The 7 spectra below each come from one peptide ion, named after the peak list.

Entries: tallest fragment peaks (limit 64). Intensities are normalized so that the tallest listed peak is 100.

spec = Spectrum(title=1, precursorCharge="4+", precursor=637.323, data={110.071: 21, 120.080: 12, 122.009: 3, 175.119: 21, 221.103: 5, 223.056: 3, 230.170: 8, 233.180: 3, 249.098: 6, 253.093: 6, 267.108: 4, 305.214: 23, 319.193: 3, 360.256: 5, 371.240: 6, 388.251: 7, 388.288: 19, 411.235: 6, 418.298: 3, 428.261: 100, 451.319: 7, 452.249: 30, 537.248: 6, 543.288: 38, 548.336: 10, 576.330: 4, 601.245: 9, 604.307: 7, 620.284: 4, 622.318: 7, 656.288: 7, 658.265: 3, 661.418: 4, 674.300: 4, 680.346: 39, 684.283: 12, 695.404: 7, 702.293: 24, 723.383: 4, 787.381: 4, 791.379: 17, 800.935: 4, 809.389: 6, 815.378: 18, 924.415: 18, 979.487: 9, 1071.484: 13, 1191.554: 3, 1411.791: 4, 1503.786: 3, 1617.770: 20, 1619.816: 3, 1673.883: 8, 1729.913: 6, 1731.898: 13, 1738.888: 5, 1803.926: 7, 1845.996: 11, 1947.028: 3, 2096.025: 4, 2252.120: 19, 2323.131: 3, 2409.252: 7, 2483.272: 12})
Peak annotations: 175.119 (y1 +R), 371.240 (y3 +PV), 428.261 (y4 +G), 543.288 (y5 +D), 680.346 (y6 +H), 809.389 (y7 +E), 924.415 (y8 +D), 1071.484 (y9 +F), 1503.786 (y10 +K[+304.2071]), 1731.898 (y12 +ID), 452.249 (b1 +[+304.2071]-M[+15.9949]), 601.245 (b2 +C[+45.9877]), 702.293 (b3 +T), 815.378 (b4 +L), 411.235 (y4-NH3), 537.248 (b2-CH4SO), 684.283 (b3-H2O), 979.487 (b6-CH4SO), 1411.791 (b7-CH4SO), 1673.883 (b9-CH4SO), 674.300 (a3), 787.381 (a4), 249.098 (int. EH-H2O), 253.093 (int. HD), 267.108 (int. EH), 548.336 (int. DK[+304.2071]), 661.418 (int. IDK[+304.2071]), 695.404 (int. DK[+304.2071]F), 110.071 (imm(H)), 120.080 (imm(F)), 305.214 (tag ion)
Top hit: [+304.2071]-M[+15.9949]C[+45.9877]TLIDK[+304.2071]FDEHDGPVR (confidence 90%)
Protein: Coatomer subunit alpha (Copa, Q8CIE6)
Measured neutral mass: 2545.263 Da

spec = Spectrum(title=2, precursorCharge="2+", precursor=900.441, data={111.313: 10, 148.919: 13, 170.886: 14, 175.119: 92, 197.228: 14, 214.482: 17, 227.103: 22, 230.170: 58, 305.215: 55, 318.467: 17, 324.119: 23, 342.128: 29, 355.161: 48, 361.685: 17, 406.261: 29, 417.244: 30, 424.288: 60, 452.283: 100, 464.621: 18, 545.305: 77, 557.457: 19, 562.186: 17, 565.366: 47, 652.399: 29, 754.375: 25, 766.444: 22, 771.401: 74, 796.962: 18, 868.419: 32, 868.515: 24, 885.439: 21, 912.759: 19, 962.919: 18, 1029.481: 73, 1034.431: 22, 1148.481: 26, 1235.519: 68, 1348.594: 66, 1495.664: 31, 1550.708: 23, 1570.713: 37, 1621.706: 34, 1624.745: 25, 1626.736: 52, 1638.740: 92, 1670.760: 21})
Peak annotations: 175.119 (y1 +R), 417.244 (y3 +LE), 545.305 (y4 +Q), 771.401 (y6 +PE), 885.439 (y7 +N), 1034.431 (y8 +C[+45.9877]), 1148.481 (y9 +N), 1235.519 (y10 +S), 1348.594 (y11 +L), 452.283 (b1 +[+304.2071]-F), 565.366 (b2 +L), 652.399 (b3 +S), 766.444 (b4 +N), 1029.481 (b6 +C[+45.9877]N), 754.375 (y6-NH3), 868.419 (y7-NH3), 424.288 (a1), 227.103 (int. PE), 355.161 (int. PEQ), 305.215 (tag ion)
Top hit: [+304.2071]-FLSNC[+45.9877]NPEQLER (confidence 90%)
Protein: Small ribosomal subunit protein mS29 (Dap3, Q9ER88)
Measured neutral mass: 1798.867 Da

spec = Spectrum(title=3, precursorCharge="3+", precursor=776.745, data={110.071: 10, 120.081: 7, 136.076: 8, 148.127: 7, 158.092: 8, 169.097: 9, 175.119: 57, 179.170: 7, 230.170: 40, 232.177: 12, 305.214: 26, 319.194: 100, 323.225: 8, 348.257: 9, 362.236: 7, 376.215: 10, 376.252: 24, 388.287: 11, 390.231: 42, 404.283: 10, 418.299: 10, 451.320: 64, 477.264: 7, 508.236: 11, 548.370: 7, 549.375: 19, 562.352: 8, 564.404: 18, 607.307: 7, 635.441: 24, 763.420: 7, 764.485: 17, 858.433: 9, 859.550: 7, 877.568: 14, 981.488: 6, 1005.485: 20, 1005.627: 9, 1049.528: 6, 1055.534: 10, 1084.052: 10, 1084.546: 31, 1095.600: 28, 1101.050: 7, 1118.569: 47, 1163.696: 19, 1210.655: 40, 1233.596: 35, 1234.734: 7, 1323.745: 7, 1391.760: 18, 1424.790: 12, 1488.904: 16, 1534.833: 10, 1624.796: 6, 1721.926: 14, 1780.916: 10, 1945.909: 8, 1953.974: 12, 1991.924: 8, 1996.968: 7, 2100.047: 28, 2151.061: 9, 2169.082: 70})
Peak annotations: 175.119 (y1 +R), 508.236 (y4 +C[+45.9877]AL), 607.307 (y5 +V), 1005.485 (y9), 1118.569 (y10 +I), 1233.596 (y11 +D), 1780.916 (y13 +K[+304.2071]D), 376.252 (b1 +[+304.2071]-A), 1210.655 (b6), 1323.745 (b7 +I), 1424.790 (b8 +T), 1721.926 (b11 +EPA), 158.092 (y1-NH3), 348.257 (a1), 305.214 (tag ion)
Top hit: [+304.2071]-AGDK[+304.2071]DDITEPAVC[+45.9877]ALR (confidence 90%)
Protein: Junction plakoglobin (Jup, Q02257)
Measured neutral mass: 2327.213 Da

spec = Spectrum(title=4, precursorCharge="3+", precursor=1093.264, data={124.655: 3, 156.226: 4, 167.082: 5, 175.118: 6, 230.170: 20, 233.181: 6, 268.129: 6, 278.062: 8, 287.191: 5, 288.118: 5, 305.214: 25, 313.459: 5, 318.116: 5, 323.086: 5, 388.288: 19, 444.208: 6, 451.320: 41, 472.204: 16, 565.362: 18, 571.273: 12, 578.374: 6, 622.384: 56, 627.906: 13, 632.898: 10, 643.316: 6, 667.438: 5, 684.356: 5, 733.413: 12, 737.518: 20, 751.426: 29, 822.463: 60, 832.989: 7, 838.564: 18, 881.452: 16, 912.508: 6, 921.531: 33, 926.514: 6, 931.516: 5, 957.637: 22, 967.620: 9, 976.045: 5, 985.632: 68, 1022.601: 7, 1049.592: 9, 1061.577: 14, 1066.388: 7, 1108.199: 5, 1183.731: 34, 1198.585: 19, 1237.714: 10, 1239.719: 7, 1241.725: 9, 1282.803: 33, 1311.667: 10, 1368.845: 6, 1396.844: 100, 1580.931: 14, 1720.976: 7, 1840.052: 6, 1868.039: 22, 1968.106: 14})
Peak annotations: 451.320 (y1 +K[+304.2071]), 565.362 (y2 +N), 622.384 (y3 +G), 751.426 (y4 +E), 822.463 (y5 +A), 921.531 (y6 +V), 1049.592 (y7 +Q), 1198.585 (y8 +C[+45.9877]), 1311.667 (y9 +I), 737.518 (b1 +[+304.2071]-K[+304.2071]), 838.564 (b2 +T), 985.632 (b3 +F), 1183.731 (b5 +PT), 1282.803 (b6 +V), 1396.844 (b7 +N), 1580.931 (b9 +PS), 1868.039 (b12 +TGE), 733.413 (y4-H2O), 967.620 (b3-H2O), 632.898 (b6-H2O++), 1720.976 (b11-H2O), 957.637 (a3), 1368.845 (a7), 1840.052 (a12), 278.062 (int. C[+45.9877]Q), 288.118 (int. TGE), 472.204 (int. PSTGE), 571.273 (int. PSTGEV), 305.214 (tag ion)
Top hit: [+304.2071]-K[+304.2071]TFPTVNPSTGEVIC[+45.9877]QVAEGNK[+304.2071] (confidence 90%)
Protein: Aldehyde dehydrogenase, mitochondrial (Aldh2, P47738)
Measured neutral mass: 3276.770 Da

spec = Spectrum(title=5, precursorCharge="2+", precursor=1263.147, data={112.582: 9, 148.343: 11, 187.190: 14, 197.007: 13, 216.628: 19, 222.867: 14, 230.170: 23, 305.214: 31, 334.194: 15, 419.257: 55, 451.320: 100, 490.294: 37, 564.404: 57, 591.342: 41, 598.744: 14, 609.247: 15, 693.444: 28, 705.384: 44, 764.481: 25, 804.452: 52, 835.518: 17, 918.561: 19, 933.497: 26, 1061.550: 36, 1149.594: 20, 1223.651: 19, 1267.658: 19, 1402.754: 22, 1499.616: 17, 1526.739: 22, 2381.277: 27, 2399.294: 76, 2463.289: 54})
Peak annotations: 451.320 (y1 +K[TMTpro]), 564.404 (y2 +I), 693.444 (y3 +E), 764.481 (y4 +A), 835.518 (y5 +A), 419.257 (b1 +[TMTpro]-N), 490.294 (b2 +A), 591.342 (b3 +T), 705.384 (b4 +N), 804.452 (b5 +V), 933.497 (b6 +E), 1061.550 (b7 +Q), 918.561 (y6-CH4SO), 305.214 (tag ion)
Top hit: [TMTpro]-NATNVEQSFM[Oxidation]TM[Oxidation]AAEIK[TMTpro] (confidence 99%)
PTMs: a TMTpro tag on the N-terminus, oxidation on M10, oxidation on M12 and a TMTpro tag on K17
Explained intensity: 57%
Bonds covered: 12 of 16
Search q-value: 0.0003
Protein: Ras-related protein Rab-1A (Rab1a, P62821)
Measured neutral mass: 2524.279 Da
Order taken from the database: S8-M12

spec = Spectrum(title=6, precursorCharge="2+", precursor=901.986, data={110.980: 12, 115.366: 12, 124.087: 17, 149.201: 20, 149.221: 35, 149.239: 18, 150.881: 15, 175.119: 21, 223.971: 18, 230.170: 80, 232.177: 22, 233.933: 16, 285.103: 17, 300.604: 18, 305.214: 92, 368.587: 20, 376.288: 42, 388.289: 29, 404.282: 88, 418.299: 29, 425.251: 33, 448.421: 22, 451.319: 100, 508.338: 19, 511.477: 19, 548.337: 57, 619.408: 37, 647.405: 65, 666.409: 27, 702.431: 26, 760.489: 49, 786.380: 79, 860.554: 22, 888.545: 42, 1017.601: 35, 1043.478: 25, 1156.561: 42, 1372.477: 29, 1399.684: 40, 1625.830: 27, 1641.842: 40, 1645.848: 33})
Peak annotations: 451.319 (y1 +K[+304.2071]), 786.380 (y4 +GC[+45.9877]E), 1043.478 (y6 +QE), 1156.561 (y7 +L), 1399.684 (y10 +GSV), 404.282 (b1 +[+304.2071]-V), 548.337 (b3 +GS), 647.405 (b4 +V), 760.489 (b5 +L), 888.545 (b6 +Q), 376.288 (a1), 619.408 (a4), 860.554 (a6), 305.214 (tag ion)
Top hit: [+304.2071]-VGSVLQEGC[+45.9877]EK[+304.2071] (confidence 90%)
Protein: Succinate dehydrogenase [ubiquinone] flavoprotein subunit, mitochondrial (Sdha, Q8K2B3)
Measured neutral mass: 1801.957 Da

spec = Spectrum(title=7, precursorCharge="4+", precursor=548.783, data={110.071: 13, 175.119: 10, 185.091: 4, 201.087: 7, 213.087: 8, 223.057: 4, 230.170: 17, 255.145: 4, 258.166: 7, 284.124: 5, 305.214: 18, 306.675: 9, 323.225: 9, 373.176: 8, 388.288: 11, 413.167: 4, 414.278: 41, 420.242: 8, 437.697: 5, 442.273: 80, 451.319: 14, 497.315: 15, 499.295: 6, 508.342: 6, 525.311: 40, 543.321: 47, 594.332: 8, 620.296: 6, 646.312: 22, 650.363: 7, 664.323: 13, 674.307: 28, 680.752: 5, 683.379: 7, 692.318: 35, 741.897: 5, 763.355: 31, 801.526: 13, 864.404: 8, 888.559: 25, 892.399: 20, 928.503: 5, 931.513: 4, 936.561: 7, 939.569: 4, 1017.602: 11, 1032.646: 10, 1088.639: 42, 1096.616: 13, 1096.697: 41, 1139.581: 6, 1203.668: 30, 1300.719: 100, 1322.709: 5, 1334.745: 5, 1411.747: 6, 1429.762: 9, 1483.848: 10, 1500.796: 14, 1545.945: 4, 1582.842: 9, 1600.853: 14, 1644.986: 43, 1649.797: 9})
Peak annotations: 175.119 (y1 +R), 801.526 (y4 +PK[+304.2071]P), 888.559 (y5 +S), 1017.602 (y6 +E), 1088.639 (y7 +A), 1203.668 (y8 +D), 1300.719 (y9 +P), 1429.762 (y10 +E), 1500.796 (y11 +A), 1649.797 (y12 +C[+45.9877]), 442.273 (b1 +[+304.2071]-H), 543.321 (b2 +T), 692.318 (b3 +C[+45.9877]), 763.355 (b4 +A), 892.399 (b5 +E), 255.145 (y2-NH3), 1411.747 (y10-H2O), 741.897 (y11-H2O++), 525.311 (b2-H2O), 674.307 (b3-H2O), 373.176 (b4-H2O++), 437.697 (b5-H2O++), 414.278 (a1), 664.323 (a3), 864.404 (a5), 185.091 (int. SP), 201.087 (int. AE), 213.087 (int. PD), 284.124 (int. PDA), 413.167 (int. AEPD), 110.071 (imm(H)), 305.214 (tag ion)
Top hit: [+304.2071]-HTC[+45.9877]AEPDAESPK[+304.2071]PR (confidence 90%)
Protein: Type II inositol 1,4,5-trisphosphate 5-phosphatase (Inpp5b, Q8K337)
Measured neutral mass: 2191.103 Da

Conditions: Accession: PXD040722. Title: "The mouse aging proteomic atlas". Source organism: Mus musculus. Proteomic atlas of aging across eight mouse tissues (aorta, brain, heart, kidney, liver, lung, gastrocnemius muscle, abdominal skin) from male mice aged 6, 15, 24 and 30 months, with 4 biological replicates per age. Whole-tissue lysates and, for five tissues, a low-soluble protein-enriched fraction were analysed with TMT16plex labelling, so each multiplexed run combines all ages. Digest: trypsin. Acquisition was done on Orbitrap Fusion Lumos.